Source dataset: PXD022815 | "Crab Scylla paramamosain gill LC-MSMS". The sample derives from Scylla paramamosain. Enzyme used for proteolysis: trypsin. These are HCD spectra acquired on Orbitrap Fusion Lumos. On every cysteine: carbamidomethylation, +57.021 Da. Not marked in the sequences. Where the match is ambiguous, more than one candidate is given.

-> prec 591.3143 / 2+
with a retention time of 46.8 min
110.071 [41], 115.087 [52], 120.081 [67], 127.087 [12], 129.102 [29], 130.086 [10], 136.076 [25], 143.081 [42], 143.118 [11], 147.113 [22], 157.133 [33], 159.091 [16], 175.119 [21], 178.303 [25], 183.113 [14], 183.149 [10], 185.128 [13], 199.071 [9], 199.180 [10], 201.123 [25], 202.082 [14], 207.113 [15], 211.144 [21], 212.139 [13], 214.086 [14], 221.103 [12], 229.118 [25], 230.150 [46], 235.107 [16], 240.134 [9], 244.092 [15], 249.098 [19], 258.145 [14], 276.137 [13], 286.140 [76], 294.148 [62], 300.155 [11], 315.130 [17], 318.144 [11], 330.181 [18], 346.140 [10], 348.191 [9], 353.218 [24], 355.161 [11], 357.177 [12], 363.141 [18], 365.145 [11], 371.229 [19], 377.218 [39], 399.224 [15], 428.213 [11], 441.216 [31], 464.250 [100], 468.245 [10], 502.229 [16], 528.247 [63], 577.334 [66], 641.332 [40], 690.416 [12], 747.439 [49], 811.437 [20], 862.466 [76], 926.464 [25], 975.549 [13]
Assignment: AAIDGIISFM[+15.9949]K - 99%
Mods: oxidation on M10; Elemental formula: C53H88N12O16S; Precursor mass error: -1.8 ppm; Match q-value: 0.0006; Organism: Scylla paramamosain; Order not fixed by the main ion series: none
Ions assigned:
110.071 [41] (?), 115.087 [52] (a(2)), 120.081 [67] (immonium F), 127.087 [12] (?), 129.102 [29] (y(1)-H2O), 130.086 [10] (y(1)-NH3), 136.076 [25] (?), 143.081 [42] (b(2)), 143.118 [11] (?), 147.113 [22] (y(1)), 157.133 [33] (?), 159.091 [16] (?), 175.119 [21] (?), 178.303 [25] (?), 183.113 [14] (?), 183.149 [10] (?), 185.128 [13] (?), 199.071 [9] (?), 199.180 [10] (?), 201.123 [25] (?), 202.082 [14] (?), 207.113 [15] (?), 211.144 [21] (?), 212.139 [13] (?), 214.086 [14] (?), 221.103 [12] (?), 229.118 [25] (?), 230.150 [46] (y(2)-CH4SO), 235.107 [16] (?), 240.134 [9] (?), 244.092 [15] (?), 249.098 [19] (?), 258.145 [14] (?), 276.137 [13] (y(2)-H2O), 286.140 [76] (int. IDG), 294.148 [62] (y(2)), 300.155 [11] (int. AID), 315.130 [17] (?), 318.144 [11] (?), 330.181 [18] (int. ISF-H2O), 346.140 [10] (?), 348.191 [9] (int. ISF), 353.218 [24] (?), 355.161 [11] (?), 357.177 [12] (int. AIDG), 363.141 [18] (?), 365.145 [11] (?), 371.229 [19] (int. GIIS), 377.218 [39] (y(3)-CH4SO), 399.224 [15] (int. IDGI), 428.213 [11] (b(5)), 441.216 [31] (y(3)), 464.250 [100] (y(4)-CH4SO), 468.245 [10] (?), 502.229 [16] (?), 528.247 [63] (y(4)), 577.334 [66] (y(5)-CH4SO), 641.332 [40] (y(5)), 690.416 [12] (y(6)-CH4SO), 747.439 [49] (y(7)-CH4SO), 811.437 [20] (y(7)), 862.466 [76] (y(8)-CH4SO), 926.464 [25] (y(8)), 975.549 [13] (y(9)-CH4SO)